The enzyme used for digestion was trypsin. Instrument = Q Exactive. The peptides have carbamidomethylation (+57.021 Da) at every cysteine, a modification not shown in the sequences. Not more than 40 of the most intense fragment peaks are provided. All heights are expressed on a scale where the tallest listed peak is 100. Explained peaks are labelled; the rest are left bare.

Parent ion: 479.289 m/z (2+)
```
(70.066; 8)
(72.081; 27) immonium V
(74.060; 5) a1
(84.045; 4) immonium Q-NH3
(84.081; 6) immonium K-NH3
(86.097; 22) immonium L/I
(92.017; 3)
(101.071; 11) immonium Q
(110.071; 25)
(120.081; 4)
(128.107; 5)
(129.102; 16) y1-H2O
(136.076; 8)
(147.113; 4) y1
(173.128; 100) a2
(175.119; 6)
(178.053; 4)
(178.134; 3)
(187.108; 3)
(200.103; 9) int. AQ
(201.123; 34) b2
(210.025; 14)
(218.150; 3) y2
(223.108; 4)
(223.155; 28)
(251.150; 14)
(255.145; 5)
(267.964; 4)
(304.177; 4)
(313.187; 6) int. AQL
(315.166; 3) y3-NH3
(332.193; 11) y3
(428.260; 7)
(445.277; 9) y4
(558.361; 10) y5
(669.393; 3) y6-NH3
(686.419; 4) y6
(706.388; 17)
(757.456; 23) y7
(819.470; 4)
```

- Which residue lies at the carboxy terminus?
  It is lysine (K).

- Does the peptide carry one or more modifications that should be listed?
  No, none to report.

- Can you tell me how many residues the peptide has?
  It contains 9 residues.

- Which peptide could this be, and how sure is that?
  TVAQLLNAK - almost certain, 99%

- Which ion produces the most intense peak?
  The peak at m/z 173.128 is the ion a2, which here means the first 2 residues (TV), charge 1+, minus CO.

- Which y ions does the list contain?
  y1, y2, y3, y4, y5, y6 and y7.

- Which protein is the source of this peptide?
  CBS domain-containing protein (PA0250, Q9I6N9), residues 3 to 11.

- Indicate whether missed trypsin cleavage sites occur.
  Missed cleavages: none.